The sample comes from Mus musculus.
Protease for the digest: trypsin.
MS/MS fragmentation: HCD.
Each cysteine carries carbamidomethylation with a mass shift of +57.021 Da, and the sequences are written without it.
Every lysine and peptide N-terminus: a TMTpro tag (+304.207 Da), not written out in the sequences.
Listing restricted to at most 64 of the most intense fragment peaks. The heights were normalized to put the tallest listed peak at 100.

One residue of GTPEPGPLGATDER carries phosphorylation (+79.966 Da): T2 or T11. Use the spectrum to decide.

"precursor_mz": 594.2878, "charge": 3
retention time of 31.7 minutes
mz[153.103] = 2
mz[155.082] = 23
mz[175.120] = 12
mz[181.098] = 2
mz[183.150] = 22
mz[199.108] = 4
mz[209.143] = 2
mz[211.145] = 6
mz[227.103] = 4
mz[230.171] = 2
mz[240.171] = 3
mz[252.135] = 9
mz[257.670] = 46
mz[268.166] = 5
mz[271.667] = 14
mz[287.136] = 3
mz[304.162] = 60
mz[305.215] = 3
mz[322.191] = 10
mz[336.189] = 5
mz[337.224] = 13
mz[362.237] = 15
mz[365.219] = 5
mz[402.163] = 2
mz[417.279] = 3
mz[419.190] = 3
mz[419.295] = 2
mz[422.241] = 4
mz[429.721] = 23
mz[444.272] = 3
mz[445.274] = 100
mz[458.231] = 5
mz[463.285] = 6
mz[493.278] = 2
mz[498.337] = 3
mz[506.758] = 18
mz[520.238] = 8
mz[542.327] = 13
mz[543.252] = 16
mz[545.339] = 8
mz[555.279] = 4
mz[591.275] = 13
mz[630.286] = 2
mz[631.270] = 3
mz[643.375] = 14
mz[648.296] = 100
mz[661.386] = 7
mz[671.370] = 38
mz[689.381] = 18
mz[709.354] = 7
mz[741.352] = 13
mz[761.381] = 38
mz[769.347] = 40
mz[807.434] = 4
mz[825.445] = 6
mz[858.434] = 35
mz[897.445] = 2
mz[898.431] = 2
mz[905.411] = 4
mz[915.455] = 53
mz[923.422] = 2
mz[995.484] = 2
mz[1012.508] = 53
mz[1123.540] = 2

GT(ph)PEPGPLGATDER, modified at T2. Ion(s) y6+ at 648.296, y9+ at 915.455 and y10+ at 1012.508: match for T2, no match for T11.

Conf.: 0.99
Annotation: b2-H3PO4+ = 445.274 | y6+ = 648.296 | y2+ = 304.162 | y9+ = 915.455 | y10+ = 1012.508 | b4+ = 769.347 | b4-H3PO4+ = 671.370 | y7+ = 761.381 | y8+ = 858.434 | y8++ = 429.721 | int(PG) = 155.082 | int(PL-CO) = 183.150 | y10++ = 506.758 | b2+ = 543.252 | b1+ = 362.237 | a4+ = 741.352 | y5+ = 591.275 | b3-H3PO4+ = 542.327 | y1+ = 175.120 | int(PGP) = 252.135 | y4+ = 520.238 | int(PL) = 211.145 | b6-H3PO4+ = 825.445 | y9++ = 458.231 | int(GPL) = 268.166 | int(PGPL) = 365.219 | int(PE) = 227.103 | b6-H2O+ = 905.411 | int(PLGATD) = 555.279 | int(PGPLG) = 422.241 | int(PE-CO) = 199.108 | cleaved tag = 305.215 | y2-NH3+ = 287.136 | y6-NH3+ = 631.270 | y3+ = 419.190 | b6+ = 923.422 | int(PGPLGA) = 493.278 | y9-H2O+ = 897.445 | y11-H2O+ = 1123.540 | y9-NH3+ = 898.431 | y3-NH3+ = 402.163 | y6-H2O+ = 630.286 | y10-NH3+ = 995.484